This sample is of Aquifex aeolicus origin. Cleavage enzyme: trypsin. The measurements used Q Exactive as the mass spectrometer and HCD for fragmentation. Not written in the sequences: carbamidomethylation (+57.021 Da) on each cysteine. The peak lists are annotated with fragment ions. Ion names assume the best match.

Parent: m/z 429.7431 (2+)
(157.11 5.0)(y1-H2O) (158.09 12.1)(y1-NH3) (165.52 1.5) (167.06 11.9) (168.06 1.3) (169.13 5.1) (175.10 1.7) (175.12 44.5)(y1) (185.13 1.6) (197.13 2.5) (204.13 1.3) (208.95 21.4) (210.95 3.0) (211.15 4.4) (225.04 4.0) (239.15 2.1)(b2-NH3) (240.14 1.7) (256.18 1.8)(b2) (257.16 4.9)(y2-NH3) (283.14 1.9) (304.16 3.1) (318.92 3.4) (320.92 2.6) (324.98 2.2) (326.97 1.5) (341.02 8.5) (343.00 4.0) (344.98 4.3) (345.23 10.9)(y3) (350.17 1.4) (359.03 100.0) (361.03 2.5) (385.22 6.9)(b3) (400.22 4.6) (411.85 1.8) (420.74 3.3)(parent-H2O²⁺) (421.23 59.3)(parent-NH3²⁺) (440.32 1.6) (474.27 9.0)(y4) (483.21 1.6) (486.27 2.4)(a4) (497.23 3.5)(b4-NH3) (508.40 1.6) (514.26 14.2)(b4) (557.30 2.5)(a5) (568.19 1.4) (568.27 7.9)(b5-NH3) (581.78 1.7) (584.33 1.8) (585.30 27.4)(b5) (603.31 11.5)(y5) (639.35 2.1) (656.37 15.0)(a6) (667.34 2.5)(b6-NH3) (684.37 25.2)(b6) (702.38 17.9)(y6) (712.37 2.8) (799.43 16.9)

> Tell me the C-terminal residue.
R = arginine.

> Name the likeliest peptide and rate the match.
RVEEAVR - 0.99

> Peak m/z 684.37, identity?
mz=684.37; ion=b6; description=the first 6 residues (RVEEAV), charge 1+

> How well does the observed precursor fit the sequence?
The calculated m/z comes out at 429.7432, for an error of -0.3 ppm.

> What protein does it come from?
Glutamate synthase [NADPH] large chain (gltB, O67512), residues 614 to 620.

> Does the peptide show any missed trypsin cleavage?
The enzyme failed to cut after R1, giving a count of 1.